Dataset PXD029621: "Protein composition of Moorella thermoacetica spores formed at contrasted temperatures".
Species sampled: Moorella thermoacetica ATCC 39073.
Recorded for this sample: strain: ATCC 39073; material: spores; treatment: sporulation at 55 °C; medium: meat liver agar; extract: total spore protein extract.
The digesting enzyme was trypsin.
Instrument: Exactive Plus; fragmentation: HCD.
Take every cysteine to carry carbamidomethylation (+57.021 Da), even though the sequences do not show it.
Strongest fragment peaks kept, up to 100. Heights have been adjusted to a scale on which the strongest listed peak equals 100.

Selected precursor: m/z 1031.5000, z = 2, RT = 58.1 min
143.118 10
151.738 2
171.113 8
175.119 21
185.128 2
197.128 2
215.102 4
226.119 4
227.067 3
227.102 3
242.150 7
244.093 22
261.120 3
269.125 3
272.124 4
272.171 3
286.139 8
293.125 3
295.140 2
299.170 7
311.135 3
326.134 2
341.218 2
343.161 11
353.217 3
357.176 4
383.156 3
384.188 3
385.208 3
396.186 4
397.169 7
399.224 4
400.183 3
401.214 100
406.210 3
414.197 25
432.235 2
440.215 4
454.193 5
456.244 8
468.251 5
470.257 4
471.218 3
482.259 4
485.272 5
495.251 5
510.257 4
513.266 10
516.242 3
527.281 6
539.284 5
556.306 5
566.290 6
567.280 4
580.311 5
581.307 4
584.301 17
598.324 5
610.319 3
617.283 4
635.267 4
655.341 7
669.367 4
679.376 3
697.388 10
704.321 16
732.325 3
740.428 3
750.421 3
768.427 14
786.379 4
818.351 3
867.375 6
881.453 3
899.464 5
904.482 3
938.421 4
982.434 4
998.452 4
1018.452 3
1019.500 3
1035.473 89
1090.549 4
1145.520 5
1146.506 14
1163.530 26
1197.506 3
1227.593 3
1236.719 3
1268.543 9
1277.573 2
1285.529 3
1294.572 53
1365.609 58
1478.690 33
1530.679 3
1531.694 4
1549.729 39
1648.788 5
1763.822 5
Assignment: GIQDVALAMQPAYSTDPER (near certain)
Elemental formula: C88H140N24O31S | Calculated monoisotopic mass: 2060.9837 Da | Mass error: +0.8 ppm | Explained intensity: 80% | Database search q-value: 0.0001
Fragment annotation: y1 +R 175.119 | y3 +PE 401.214 | y4 +D 516.242 | y5 +T 617.283 | y6 +S 704.321 | y7 +Y 867.375 | y8 +A 938.421 | y9 +P 1035.473 | y10 +Q 1163.530 | y11 +M 1294.572 | y12 +A 1365.609 | y13 +L 1478.690 | y14 +A 1549.729 | y15 +V 1648.788 | y16 +D 1763.822 | b2 +GI 171.113 | b3 +Q 299.170 | b4 +D 414.197 | b5 +V 513.266 | b6 +A 584.301 | b7 +L 697.388 | b8 +A 768.427 | b9 +M 899.464 | y3-NH3 384.188 | y9-NH3 1018.452 | y10-H2O 1145.520 | y10-NH3 1146.506 | b4-H2O 396.186 | b4-NH3 397.169 | b5-H2O 495.251 | b6-H2O 566.290 | b6-NH3 567.280 | b7-H2O 679.376 | b9-H2O 881.453 | a2 143.118 | a5 485.272 | a6 556.306 | a8 740.428 | int AL 185.128 | int DV 215.102 | int QP 226.119 | int PE 227.102 | int IQ 242.150 | int QD 244.093 | int DVA 286.139 | int QDV 343.161 | int IQD 357.176 | int DVAL 399.224 | int IQDV 456.244 | int PAYSTD 635.267